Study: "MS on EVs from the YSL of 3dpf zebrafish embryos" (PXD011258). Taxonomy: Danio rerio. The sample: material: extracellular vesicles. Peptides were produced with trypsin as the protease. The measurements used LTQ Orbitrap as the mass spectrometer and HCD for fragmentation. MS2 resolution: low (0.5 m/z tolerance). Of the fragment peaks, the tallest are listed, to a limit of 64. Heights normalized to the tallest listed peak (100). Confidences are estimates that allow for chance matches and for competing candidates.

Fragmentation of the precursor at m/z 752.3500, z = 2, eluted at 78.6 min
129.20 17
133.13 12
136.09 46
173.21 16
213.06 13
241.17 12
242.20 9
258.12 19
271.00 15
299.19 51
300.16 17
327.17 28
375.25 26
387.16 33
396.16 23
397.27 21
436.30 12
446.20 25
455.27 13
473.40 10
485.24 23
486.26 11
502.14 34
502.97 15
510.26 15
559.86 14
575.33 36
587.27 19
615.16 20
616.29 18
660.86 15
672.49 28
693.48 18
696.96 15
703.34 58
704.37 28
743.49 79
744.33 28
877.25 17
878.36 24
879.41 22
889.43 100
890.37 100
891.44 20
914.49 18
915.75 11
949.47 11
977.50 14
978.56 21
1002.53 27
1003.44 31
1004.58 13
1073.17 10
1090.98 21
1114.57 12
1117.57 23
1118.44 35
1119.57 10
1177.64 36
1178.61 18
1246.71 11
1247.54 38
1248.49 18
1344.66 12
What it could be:
1. C(cam)PEDIWQEASIR [very high, 99%]
Elemental formula: C64H98N18O22S; Monoisotopic mass: 1502.6824 Da; Precursor mass error: +2.0 ppm; Backbone bonds with an ion: 9 of 11; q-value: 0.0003; From protein: Cation/H+ exchanger protein 1 (cax1, Q5RH62); Residues the ladder does not order: S10-R12
Assigned peaks:
133.13 a1
258.12 b2
375.25 y3
387.16 b3
446.20 y4
502.14 b4
502.97 b4 iso1
575.33 y5
587.27 a5
615.16 b5
672.49 y11++
703.34 y6
704.37 y6 iso1
743.49 parent-H2O++
889.43 y7
1002.53 y8
1117.57 y9
1246.71 y10